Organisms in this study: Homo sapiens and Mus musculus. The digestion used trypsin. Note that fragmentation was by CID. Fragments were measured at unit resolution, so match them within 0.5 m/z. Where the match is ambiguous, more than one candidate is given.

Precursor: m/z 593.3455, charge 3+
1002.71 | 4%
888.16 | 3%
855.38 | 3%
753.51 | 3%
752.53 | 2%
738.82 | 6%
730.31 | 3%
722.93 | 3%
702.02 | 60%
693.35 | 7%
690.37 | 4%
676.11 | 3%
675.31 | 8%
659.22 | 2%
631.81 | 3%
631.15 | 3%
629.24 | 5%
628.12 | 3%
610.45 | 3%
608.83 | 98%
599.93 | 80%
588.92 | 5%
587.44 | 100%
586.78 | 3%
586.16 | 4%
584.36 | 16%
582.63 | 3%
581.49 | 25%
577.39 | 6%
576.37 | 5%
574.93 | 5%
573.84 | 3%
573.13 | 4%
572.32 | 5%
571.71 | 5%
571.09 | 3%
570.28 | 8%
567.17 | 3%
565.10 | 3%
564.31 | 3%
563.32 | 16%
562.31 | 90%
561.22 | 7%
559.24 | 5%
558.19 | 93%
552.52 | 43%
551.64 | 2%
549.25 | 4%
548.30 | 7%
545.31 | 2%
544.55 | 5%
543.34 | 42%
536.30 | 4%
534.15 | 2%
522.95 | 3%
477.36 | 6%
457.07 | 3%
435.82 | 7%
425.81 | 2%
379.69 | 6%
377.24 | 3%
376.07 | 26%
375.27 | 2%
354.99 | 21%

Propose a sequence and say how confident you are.
[TMT6plex]-VQTATSANTLWK[TMT6plex] (prob. 99%)

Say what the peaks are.
y1: 376.07
y2: 562.31
y3: 675.31
b3: 558.19
b4: 629.24
b5: 730.31
b9(2+): 552.52
b10(2+): 608.83
b11(2+): 702.02
b9-H2O(2+): 543.34
b10-H2O(2+): 599.93
precursor-H2O(3+): 587.44
y1 13C: 377.24
b3 13C: 559.24
y2 13C: 563.32

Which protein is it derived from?
ArfGAP with SH3 domain, ankyrin repeat and PH domain 2 (Asap2, E9PX52, Mus musculus), residues 795 to 806.

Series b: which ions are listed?
b3, b4, b5, b9, b10 and b11.

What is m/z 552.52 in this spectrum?
At m/z 552.52: b9(2+), corresponding to the first 9 residues (VQTATSANT), charge 2+.

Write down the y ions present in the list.
y1, y2 and y3.